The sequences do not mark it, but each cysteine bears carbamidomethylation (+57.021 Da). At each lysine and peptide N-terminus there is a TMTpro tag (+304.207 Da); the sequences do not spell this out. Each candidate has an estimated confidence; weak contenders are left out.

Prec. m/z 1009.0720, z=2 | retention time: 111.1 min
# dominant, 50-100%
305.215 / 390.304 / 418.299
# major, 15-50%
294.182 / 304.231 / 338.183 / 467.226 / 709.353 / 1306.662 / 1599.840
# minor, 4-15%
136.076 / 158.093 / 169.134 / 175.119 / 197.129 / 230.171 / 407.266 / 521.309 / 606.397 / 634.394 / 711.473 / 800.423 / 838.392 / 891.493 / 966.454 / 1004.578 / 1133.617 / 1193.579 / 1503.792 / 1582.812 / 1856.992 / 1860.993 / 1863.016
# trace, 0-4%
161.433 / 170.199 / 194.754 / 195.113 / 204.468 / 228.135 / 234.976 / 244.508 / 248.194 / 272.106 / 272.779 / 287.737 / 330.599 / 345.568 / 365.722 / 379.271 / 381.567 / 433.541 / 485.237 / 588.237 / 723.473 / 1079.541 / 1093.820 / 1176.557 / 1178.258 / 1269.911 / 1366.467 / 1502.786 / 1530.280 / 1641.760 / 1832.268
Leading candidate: LPPVLNLQELEEYR - 0.99
Molecular formula: C86[13C]7H150N20[15N]2O27; Precursor error: +3.9 ppm; Share of listed intensity explained: 79%; Backbone bonds with an ion: 11 of 13; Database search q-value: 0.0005; Observed mass: 2016.129 Da; Residues whose order the peaks leave open: P3-V4, L10-E11
Explained peaks:
136.076 Imm-Y
158.093 y1-NH3
169.134 internal PV-CO
175.119 y1
195.113 internal PP
197.129 internal PV
228.135 internal LN
294.182 internal PPV
305.215 intact tag
338.183 y2
390.304 a1
407.266 internal PPVL
418.299 b1
467.226 y3
485.237 internal NLQE
521.309 internal PPVLN
634.394 internal PPVLNL
709.353 y5
711.473 b4
800.423 y13^2
838.392 y6
966.454 y7
1079.541 y8
1176.557 y9-NH3
1193.579 y9
1306.662 y10
1502.786 y12
1503.792 y12 isotope
1582.812 y13-NH3
1599.840 y13

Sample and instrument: Sample origin: Rattus norvegicus. The sample: material: whole brain. Digestion: trypsin. Spectra were acquired by HCD fragmentation; the instrument was Orbitrap Fusion.